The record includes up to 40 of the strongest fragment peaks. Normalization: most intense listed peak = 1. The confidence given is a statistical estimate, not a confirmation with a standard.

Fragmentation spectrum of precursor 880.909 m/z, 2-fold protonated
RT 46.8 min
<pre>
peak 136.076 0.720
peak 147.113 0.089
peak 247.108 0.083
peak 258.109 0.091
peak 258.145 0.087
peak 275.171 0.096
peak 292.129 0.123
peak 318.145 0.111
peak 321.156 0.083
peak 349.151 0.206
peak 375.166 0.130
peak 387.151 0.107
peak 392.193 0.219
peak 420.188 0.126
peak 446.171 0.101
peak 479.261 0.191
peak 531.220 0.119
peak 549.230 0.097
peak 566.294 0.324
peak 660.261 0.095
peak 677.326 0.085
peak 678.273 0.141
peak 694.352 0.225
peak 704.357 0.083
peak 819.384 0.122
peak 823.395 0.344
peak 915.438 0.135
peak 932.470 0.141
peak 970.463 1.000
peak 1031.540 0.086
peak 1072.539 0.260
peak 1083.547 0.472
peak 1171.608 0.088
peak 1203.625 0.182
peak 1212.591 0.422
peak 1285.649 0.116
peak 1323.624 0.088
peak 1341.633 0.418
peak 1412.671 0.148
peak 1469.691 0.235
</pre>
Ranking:
1. AGYGAEEIFEQSGFQK, probability 99%
Mods: none | Bond coverage: 12 of 15 | From protein: RuBisCO accumulation factor 1 (raf1, Q55875) | Organism: Synechocystis sp. | Observed mass: 1759.803 Da
Peak annotations: 970.463 [y8]; 136.076 [immonium Y]; 1083.547 [y9]; 1212.591 [y10]; 1341.633 [y11]; 823.395 [y7]; 566.294 [y5]; 1469.691 [y13]; 694.352 [y6]; 392.193 [a5]; 349.151 [b4]; 479.261 [y4]; 1412.671 [y12]; 678.273 [b7]; 420.188 [b5]; 292.129 [b3]; 531.220 [b6-H2O]; 387.151 [GAEE internal]; 549.230 [b6]; 275.171 [y2]; 660.261 [b7-H2O]; 258.109 [EQ internal]; 147.113 [y1]; 1323.624 [y11-H2O]; 258.145 [y2-NH3]; 677.326 [y6-NH3]; 321.156 [a4]

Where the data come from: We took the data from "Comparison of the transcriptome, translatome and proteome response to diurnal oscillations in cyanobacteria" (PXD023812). Source organism: Synechocystis sp. PCC 6803 substr. GT-I. Sample details: strain: PCC 6803 substrain GT-I; material: cells; medium: BG-11; setting: turbidostat photobioreactor, artificial day-night light regime, 7% CO2. Protein digestion was performed with trypsin. Recorded with HCD fragmentation (instrument: Q Exactive HF).